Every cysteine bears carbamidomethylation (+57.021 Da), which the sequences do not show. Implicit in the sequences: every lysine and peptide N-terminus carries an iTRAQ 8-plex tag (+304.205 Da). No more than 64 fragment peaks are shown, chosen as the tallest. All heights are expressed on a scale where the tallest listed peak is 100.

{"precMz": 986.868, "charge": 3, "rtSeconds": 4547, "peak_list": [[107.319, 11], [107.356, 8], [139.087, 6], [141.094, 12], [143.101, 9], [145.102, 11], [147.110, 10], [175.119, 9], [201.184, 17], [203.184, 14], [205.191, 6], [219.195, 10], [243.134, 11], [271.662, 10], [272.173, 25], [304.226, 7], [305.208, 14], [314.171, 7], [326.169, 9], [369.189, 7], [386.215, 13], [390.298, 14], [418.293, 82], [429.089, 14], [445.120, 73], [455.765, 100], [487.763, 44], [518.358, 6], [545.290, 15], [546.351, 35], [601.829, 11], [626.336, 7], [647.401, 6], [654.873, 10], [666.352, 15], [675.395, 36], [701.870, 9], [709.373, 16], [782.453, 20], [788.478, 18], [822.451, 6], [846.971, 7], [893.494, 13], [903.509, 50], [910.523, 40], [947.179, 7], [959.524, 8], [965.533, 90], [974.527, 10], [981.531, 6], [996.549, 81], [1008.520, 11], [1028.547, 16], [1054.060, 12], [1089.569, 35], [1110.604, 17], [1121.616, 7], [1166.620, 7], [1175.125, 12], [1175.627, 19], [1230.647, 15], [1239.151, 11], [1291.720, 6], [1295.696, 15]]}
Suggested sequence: LQELDGELEAALGLLDAIM[Oxidation]TRNPR (confidence 98%)
Modified residues: oxidation on M19; Monoisotopic mass: 2957.5799 Da; Share of listed intensity explained: 62%; Bond coverage: 13 of 23; Observed mass: 2957.582 Da
Identified fragments:
175.119,y(1)
271.662,y(4)^2
272.173,y(2)
305.208,tag ion
314.171,int(LEA)
369.189,y(3)-NH3
386.215,y(3)
390.298,a(1)
418.293,b(1)
455.765,y(8)-CH4SO^2
487.763,y(8)^2
518.358,a(2)
545.290,y(9)^2
546.351,b(2)
601.829,y(10)^2
626.336,y(5)-NH3
647.401,a(3)
675.395,b(3)
788.478,b(4)
903.509,b(5)
910.523,y(8)-CH4SO
965.533,prec-CH4SO^3
974.527,y(8)
996.549,y(19)-CH4SO^2
1028.547,y(19)^2
1089.569,b(7)

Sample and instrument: Organism of origin: Rattus rattus. Sample conditions: material: INS-1E insulinoma cells; strain: INS-1E. The digesting enzyme was trypsin. Fragmentation by HCD; spectra measured on LTQ Orbitrap Velos.